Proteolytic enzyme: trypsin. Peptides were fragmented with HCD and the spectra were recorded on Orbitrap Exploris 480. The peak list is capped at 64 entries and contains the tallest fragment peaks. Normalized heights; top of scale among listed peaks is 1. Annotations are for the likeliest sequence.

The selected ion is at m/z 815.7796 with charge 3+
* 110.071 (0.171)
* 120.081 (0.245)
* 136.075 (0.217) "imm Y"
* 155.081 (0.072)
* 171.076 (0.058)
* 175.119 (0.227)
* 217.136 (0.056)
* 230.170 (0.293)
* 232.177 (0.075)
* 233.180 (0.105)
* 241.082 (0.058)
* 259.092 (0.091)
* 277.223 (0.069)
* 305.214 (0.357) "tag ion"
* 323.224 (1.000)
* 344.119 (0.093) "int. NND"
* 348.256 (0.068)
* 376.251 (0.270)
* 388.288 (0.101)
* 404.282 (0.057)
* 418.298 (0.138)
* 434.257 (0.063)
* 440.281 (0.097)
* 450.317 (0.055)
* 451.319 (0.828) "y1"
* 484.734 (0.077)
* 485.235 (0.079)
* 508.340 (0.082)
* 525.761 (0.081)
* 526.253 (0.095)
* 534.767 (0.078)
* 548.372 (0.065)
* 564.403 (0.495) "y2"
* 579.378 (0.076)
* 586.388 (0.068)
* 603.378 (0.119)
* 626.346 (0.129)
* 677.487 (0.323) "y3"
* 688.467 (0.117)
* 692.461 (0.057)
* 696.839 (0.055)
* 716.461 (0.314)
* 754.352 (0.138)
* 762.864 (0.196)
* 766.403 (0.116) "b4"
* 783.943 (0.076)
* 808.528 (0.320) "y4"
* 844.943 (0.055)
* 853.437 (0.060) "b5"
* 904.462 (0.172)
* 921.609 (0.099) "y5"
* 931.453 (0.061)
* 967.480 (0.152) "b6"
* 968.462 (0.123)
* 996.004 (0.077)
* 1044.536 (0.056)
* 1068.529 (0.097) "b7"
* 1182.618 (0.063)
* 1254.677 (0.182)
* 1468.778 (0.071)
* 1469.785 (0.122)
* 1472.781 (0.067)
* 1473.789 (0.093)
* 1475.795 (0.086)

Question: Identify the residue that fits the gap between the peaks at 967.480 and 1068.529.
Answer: Here the gap is 101.049, a match for threonine (T) with its residue mass of 101.048.

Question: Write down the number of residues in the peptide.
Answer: Length: 16 residues.

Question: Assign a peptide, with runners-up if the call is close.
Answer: (tmtpro)-PSYNSNTLNNDIMLIK(tmtpro) - 99%

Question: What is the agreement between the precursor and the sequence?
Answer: With a calculated m/z of 815.7816, the error comes to -2.5 ppm.

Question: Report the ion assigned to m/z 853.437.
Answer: Ion: b5. m/z: 853.437. Corresponds to the first 5 residues (PSYNS), charge 1+.

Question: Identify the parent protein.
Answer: Serine protease 1 (PRSS1, P00760, Bos taurus), residues 97 to 112.